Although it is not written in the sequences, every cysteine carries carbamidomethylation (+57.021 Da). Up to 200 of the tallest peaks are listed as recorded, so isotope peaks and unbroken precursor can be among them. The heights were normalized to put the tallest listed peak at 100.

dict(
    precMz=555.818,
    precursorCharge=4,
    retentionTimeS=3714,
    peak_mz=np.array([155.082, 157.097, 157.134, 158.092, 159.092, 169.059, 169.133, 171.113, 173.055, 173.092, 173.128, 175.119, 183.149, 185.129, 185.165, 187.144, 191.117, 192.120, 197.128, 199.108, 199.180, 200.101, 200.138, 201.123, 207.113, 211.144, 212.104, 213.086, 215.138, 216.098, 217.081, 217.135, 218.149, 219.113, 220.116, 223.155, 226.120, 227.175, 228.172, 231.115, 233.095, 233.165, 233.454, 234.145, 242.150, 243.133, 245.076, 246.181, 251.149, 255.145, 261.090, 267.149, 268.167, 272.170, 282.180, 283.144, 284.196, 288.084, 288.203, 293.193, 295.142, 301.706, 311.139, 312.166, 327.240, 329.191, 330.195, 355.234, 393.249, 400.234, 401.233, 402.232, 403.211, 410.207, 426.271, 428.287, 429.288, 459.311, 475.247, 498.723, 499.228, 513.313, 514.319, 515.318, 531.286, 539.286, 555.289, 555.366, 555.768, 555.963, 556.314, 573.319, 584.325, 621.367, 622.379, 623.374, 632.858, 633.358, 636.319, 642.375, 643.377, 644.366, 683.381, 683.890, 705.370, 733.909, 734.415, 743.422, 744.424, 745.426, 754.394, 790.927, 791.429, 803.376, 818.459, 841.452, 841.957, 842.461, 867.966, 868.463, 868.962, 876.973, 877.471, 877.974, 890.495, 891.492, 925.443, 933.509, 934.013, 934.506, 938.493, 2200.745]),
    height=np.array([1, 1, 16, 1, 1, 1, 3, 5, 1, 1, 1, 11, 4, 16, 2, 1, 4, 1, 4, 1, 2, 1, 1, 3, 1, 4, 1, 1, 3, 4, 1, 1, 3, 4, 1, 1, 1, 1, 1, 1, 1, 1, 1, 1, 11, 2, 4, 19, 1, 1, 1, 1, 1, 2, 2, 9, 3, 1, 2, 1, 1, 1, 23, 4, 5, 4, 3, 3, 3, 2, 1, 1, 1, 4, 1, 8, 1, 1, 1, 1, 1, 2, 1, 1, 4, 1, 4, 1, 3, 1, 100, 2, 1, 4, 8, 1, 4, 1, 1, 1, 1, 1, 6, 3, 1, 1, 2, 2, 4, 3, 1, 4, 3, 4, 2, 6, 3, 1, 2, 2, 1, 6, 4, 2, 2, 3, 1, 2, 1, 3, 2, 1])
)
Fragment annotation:
mz,ion
218.149,y2
428.287,y4
841.452,y7
938.493,y8
632.858,y11²⁺
683.381,y12²⁺
733.909,y13²⁺
790.927,y14²⁺
876.973,y16²⁺
933.509,y17²⁺
185.129,b2
242.150,b3
355.234,b4
200.138,y2-H2O
201.123,y2-NH3
539.286,y9-NH3²⁺
867.966,y16-H2O²⁺
622.379,b7-H2O
157.134,a2
327.240,a4
282.180,int PLA
284.196,int GLI
429.288,y4+i
633.358,y11²⁺+i
734.415,y13²⁺+i
791.429,y14²⁺+i
842.461,y7+i
868.463,y16-H2O²⁺+i
868.962,y16-H2O²⁺+2i
877.471,y16²⁺+i
877.974,y16²⁺+2i
934.013,y17²⁺+i
Likeliest peptide: LAGLIATNTTVARPFEHPLAK
Confidence: 0.99
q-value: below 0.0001
Protein's organism: Myxococcus xanthus
Precursor neutral mass: 2219.243 Da

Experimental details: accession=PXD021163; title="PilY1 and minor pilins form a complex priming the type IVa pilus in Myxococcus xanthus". Derived from Myxococcus xanthus DK 1622. Sample details: strain: DK1622 derivative. The peptides come from proteins digested with trypsin. Instrument | Q Exactive.